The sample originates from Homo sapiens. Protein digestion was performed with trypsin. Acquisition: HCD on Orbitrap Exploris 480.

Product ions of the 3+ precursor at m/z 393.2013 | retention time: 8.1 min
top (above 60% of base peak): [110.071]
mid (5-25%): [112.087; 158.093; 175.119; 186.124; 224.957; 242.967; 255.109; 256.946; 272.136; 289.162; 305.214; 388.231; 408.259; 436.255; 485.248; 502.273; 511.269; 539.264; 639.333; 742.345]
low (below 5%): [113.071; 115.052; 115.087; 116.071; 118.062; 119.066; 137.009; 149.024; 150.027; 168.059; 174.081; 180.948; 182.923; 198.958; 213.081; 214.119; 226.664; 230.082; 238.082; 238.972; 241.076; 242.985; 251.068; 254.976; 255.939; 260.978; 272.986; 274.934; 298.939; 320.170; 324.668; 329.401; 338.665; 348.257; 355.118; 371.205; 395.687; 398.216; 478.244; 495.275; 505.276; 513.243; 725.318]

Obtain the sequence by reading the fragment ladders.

With a charge of 3+, the precursor at m/z 393.2013 amounts to 1176.582 Da as a neutral molecule.

y series, C-terminal end first, starting from the mass of water plus a proton (19.018):
y1 175.119: +156.101 = R
y2 289.162: +114.043 = N
y3 388.231: +99.069 = V
y4 502.273: +114.042 = N
y5 639.333: +137.060 = H
y6 742.345: +103.012 = C
Beyond the last y ion, up to the whole peptide (MH+): 435.24 = M with the terminal +304.21

b series (read from the N-terminus; start 1.007, a proton):
b1 436.255: +435.248 = M with the terminal +304.21
b2 539.264: +103.009 = C

It matches (tmtpro)-MCHNVNR, which is 1176.582 Da by calculation.

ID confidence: 99%
Explained peaks: 110.071 is H immonium, 436.255 is b1, 175.119 is y1, 539.264 is b2, 502.273 is y4, 272.136 is y2-NH3, 388.231 is y3, 305.214 is intact tag, 289.162 is y2, 408.259 is a1, 511.269 is a2, 186.124 is internal NV-CO, 742.345 is y6, 112.087 is R-NH3 immonium, 158.093 is y1-NH3, 485.248 is y4-NH3, 639.333 is y5, 213.081 is internal CH-CO, 241.076 is internal CH, 214.119 is internal NV, 320.170 is y5(2+), 725.318 is y6-NH3, 338.665 is b3(2+), 355.118 is internal CHN, 395.687 is b4(2+), 371.205 is y3-NH3